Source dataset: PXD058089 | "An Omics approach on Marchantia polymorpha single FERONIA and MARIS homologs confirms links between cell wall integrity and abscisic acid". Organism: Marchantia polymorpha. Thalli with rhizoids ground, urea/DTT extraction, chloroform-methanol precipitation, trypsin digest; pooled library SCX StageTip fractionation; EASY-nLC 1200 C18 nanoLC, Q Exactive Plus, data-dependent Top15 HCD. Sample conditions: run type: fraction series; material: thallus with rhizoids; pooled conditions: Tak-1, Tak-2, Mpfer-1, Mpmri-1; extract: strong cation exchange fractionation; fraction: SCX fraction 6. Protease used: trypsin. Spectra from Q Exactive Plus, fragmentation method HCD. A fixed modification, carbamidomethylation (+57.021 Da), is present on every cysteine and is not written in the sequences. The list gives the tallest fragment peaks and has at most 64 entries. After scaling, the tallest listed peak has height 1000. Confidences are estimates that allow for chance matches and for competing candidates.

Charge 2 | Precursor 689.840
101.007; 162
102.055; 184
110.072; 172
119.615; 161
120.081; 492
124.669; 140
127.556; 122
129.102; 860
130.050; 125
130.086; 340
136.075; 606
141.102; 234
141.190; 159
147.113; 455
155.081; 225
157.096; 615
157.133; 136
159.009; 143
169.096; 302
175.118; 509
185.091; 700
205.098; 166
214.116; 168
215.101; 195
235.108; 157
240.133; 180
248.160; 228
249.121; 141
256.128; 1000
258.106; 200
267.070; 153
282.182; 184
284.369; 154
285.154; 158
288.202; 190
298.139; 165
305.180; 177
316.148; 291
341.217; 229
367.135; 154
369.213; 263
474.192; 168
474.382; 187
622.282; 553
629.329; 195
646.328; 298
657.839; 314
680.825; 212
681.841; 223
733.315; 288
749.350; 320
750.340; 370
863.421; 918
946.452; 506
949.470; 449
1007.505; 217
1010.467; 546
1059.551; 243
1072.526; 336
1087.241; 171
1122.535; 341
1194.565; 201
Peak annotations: {"y1 +K": 147.113, "y2 +T": 248.160, "y3 +G": 305.180, "y6 +GME": 622.282, "y7 +Q": 750.340, "y8 +L": 863.421, "y9 +M(ox)": 1010.467, "y11 +AL": 1194.565, "y12^2 +P": 646.328, "b2 +SP": 185.091, "b3 +A": 256.128, "b4 +L": 369.213, "b6 +M(ox)L": 629.329, "y1-H2O": 129.102, "y1-NH3": 130.086, "y7-NH3": 733.315, "y10-CH4SO": 1059.551, "a2": 157.096, "a4": 341.217, "parent-CH4SO^2": 657.839, "parent-H2O^2": 680.825, "internal PAL": 282.182, "immonium E": 102.055}
Rank 1: SPALM(ox)LQGMEGTK
ID confidence: very strong, 99%
Modified residues: oxidation on M5
Elemental formula: C57H99N15O20S2
Monoisotopic mass: 1377.6632 Da
Intensity explained: 51%
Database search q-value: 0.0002
Neutral mass: 1377.665 Da
Order taken from the database: G8-E10